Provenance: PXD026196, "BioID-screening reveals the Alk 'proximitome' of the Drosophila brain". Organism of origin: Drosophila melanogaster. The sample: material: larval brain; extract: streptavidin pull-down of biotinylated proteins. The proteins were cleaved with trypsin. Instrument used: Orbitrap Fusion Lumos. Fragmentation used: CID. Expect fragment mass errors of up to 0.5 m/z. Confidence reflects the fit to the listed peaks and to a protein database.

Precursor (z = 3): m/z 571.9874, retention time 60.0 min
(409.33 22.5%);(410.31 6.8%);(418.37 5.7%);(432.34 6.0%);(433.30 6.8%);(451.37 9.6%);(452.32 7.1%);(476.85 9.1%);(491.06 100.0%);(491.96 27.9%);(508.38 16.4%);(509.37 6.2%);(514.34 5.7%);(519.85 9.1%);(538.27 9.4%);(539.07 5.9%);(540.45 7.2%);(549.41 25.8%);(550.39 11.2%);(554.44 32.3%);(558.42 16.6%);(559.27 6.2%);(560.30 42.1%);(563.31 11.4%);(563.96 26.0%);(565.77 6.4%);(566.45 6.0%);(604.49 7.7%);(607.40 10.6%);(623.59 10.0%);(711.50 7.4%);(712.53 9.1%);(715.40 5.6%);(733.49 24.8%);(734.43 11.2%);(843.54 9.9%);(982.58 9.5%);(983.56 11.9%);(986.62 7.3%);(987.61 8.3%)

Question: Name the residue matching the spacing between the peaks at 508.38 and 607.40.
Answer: The distance between the peaks is 99.02, which fits the residue mass of valine (V), 99.07.

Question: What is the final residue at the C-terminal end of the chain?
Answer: That is arginine (R).

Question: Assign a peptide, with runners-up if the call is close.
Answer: [TMTpro]-IMPSPGGYVVPHR (firm)

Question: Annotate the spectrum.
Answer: 409.33 [y3] | 410.31 [y3 13C] | 418.37 [b1] | 491.06 [y9 2+] | 508.38 [y4] | 509.37 [y4 13C] | 549.41 [b2] | 550.39 [b2 13C] | 554.44 [b8 2+] | 607.40 [y5] | 715.40 [b4-H2O] | 733.49 [b4] | 734.43 [b4 13C]

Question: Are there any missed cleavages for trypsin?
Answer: No, none.

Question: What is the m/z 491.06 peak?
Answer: At m/z 491.06 the ion is y9 2+, which denotes the last 9 residues (PGGYVVPHR), charge 2+.

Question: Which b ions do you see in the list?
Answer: b1, b2, b4 and b8.